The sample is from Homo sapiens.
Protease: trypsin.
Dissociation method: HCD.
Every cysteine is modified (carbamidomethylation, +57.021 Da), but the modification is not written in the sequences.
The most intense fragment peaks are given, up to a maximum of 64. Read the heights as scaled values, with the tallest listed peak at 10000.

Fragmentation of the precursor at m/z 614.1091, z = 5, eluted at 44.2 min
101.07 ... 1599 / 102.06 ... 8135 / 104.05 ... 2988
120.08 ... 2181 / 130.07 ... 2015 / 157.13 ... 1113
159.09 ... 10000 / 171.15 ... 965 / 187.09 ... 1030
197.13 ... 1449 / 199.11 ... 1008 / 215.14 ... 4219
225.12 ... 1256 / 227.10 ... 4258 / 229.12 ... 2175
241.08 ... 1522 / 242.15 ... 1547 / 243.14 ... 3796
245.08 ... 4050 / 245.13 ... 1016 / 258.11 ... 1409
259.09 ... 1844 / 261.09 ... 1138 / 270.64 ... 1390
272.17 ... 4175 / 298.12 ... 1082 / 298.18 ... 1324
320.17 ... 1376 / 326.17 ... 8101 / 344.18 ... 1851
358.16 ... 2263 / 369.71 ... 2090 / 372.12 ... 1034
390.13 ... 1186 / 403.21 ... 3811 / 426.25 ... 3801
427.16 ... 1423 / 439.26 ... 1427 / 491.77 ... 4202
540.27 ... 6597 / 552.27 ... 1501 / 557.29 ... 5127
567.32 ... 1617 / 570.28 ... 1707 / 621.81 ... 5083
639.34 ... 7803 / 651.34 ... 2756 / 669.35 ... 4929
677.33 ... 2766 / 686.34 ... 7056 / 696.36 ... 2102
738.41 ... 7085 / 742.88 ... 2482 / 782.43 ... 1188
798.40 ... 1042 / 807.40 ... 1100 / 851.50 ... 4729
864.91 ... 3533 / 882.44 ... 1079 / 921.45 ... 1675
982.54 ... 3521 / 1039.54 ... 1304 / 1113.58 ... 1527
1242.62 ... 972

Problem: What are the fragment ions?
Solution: 101.07 [immonium Q], 102.06 [a1], 104.05 [immonium M], 159.09 [immonium W], 199.11 [internal TP], 215.14 [a2], 225.12 [b2-H2O], 227.10 [internal PE], 229.12 [internal EV], 241.08 [internal EE-H2O], 242.15 [internal LQ], 243.14 [b2], 245.08 [internal DE], 245.13 [internal ML], 258.11 [internal QE], 259.09 [internal EE], 261.09 [internal EM], 270.64 [y4 2+], 272.17 [y2], 320.17 [y5 2+], 326.17 [b3-H2O], 344.18 [b3], 358.16 [internal LDE], 369.71 [y6 2+], 372.12 [internal EEM-H2O], 390.13 [internal EEM], 403.21 [y3], 426.25 [y7 2+], 439.26 [internal PEVL], 491.77 [y8 2+], 540.27 [y4], 552.27 [b5-H2O], 557.29 [y9 2+], 567.32 [internal PEVLQ], 570.28 [b5], 621.81 [y10 2+], 639.34 [y5], 651.34 [b6-H2O], 669.35 [b6], 677.33 [y11-H2O 2+], 686.34 [y11 2+], 696.36 [internal PEVLQE], 738.41 [y6], 742.88 [y12 2+], 782.43 [b7], 798.40 [y13-H2O 2+], 807.40 [y13 2+], 851.50 [y7], 864.91 [y14 2+], 921.45 [y15 2+], 982.54 [y8], 1039.54 [b9], 1113.58 [y9], 1242.62 [y10]

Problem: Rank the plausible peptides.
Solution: {"ELTPEVLQEWLDELEEMMLVVHMPR": 0.99}

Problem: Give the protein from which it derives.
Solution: Antithrombin-III (SERPINC1, P01008), residues 330 to 354.

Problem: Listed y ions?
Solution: y2, y3, y4, y5, y6, y7, y8, y9, y10, y11, y12, y13, y14 and y15.

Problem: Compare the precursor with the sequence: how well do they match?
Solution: Error +5.8 ppm vs. calculated m/z 614.1055.

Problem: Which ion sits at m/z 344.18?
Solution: It is b3 at m/z 344.18: the first 3 residues (ELT), charge 1+.